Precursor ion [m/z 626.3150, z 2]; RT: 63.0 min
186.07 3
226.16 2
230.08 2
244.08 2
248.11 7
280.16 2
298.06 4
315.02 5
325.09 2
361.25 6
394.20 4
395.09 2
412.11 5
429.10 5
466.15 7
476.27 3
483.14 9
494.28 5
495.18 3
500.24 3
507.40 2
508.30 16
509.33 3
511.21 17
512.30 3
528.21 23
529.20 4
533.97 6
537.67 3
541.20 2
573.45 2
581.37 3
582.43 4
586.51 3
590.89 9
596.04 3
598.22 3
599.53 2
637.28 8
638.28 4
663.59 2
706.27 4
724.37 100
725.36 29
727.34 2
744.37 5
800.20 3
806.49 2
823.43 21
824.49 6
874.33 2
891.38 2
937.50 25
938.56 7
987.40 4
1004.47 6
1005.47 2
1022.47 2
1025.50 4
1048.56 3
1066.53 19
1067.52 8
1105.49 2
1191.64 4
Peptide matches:
1. ANENVSEFLTK | very high
Precursor mass error: +0.9 ppm
Share of listed intensity explained: 81%
Bond coverage: 10 of 10
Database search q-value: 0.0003
Taxon: Mesomycoplasma hyopneumoniae
Order not fixed by the main ion series: none
What each peak is:
186.07 3 b2
226.16 2 ?
230.08 2 y2-H2O
244.08 2 ?
248.11 7 y2
280.16 2 ?
298.06 4 b3-NH3
315.02 5 b3
325.09 2 ?
361.25 6 y3
394.20 4 ?
395.09 2 ?
412.11 5 b4-NH3
429.10 5 b4
466.15 7 ?
476.27 3 ?
483.14 9 ?
494.28 5 ?
495.18 3 ?
500.24 3 a5
507.40 2 ?
508.30 16 y4
509.33 3 y4 isotope
511.21 17 b5-NH3
512.30 3 b5-NH3 isotope
528.21 23 b5
529.20 4 b5 isotope
533.97 6 ?
537.67 3 ?
541.20 2 ?
573.45 2 ?
581.37 3 ?
582.43 4 ?
586.51 3 ?
590.89 9 y10++
596.04 3 ?
598.22 3 b6-NH3
599.53 2 ?
637.28 8 y5
638.28 4 y5 isotope
663.59 2 ?
706.27 4 y6-H2O
724.37 100 y6
725.36 29 y6 isotope
727.34 2 b7-NH3
744.37 5 b7
800.20 3 ?
806.49 2 y7-NH3
823.43 21 y7
824.49 6 y7 isotope
874.33 2 b8-NH3
891.38 2 b8
937.50 25 y8
938.56 7 y8 isotope
987.40 4 b9-NH3
1004.47 6 b9
1005.47 2 b9 isotope
1022.47 2 ?
1025.50 4 ?
1048.56 3 y9-H2O
1066.53 19 y9
1067.52 8 y9 isotope
1105.49 2 b10
1191.64 4 ?

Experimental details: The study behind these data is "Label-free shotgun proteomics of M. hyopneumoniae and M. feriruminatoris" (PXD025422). The study's record names Mesomycoplasma hyopneumoniae 232 and Mycoplasma feriruminatoris. The sample: strain: 232; material: cells; medium: Hayflick medium without glucose with 0.5% sodium pyruvate; time: 48 h growth. The proteins had been digested by trypsin. Spectra were acquired by CID fragmentation; the instrument was LTQ Orbitrap Velos. Low-resolution MS/MS; allow 0.5 m/z on fragment masses.